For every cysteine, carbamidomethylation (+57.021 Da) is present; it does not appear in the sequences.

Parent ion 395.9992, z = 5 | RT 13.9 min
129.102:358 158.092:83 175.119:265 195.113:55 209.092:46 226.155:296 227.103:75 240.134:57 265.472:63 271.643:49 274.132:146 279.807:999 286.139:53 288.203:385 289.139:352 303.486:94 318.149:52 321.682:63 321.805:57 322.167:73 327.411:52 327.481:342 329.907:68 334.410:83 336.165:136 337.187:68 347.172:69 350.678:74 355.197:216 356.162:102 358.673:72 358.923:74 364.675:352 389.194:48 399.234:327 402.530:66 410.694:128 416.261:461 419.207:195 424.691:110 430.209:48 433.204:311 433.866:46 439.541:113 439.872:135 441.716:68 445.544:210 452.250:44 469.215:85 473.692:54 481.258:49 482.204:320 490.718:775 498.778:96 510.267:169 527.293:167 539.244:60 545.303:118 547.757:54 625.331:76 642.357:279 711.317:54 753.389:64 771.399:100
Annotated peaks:
- y1-NH3, 158.092
- y1, 175.119
- int. EP-H2O, 209.092
- int. PK, 226.155
- int. EP, 227.103
- b4²⁺, 271.643
- y2, 288.203
- b7³⁺, 289.139
- y5²⁺, 321.682
- b8³⁺, 327.481
- b5²⁺, 336.165
- int. PKE-H2O, 337.187
- int. PKE, 355.197
- b6-NH3²⁺, 356.162
- b6²⁺, 364.675
- y3-NH3, 399.234
- b10³⁺, 402.530
- y3, 416.261
- b7-NH3²⁺, 424.691
- b7²⁺, 433.204
- b11³⁺, 445.544
- int. PKEP, 452.250
- b8-NH3²⁺, 482.204
- b8²⁺, 490.718
- y8²⁺, 498.778
- y4-H2O, 527.293
- b9²⁺, 539.244
- y4, 545.303
- y5-NH3, 625.331
- y5, 642.357
- b6-NH3, 711.317
- y6-H2O, 753.389
- y6, 771.399
Peptide: [Carbamyl]-RRGEEGHDPKEPEQLR (0.99)
Calculated monoisotopic mass: 1974.9620 Da | Share of listed intensity explained: 64% | Cleavages seen: 12 of 15 | Source protein: Heterogeneous nuclear ribonucleoprotein A3 (HNRNPA3, P51991) | Position in protein: 20-35 | Precursor neutral mass: 1974.960 Da | Order taken from the database: R1-E4

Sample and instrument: The sample under study is from Homo sapiens. Experimental condition: clinical group: histologically normal; time: fetal; material: testis; extract: basic reversed-phase peptide fractionation; method: basic reversed-phase fractionation, LTQ Orbitrap Elite; fraction: 01. Digestion: trypsin. The technique used to fragment the peptides was HCD.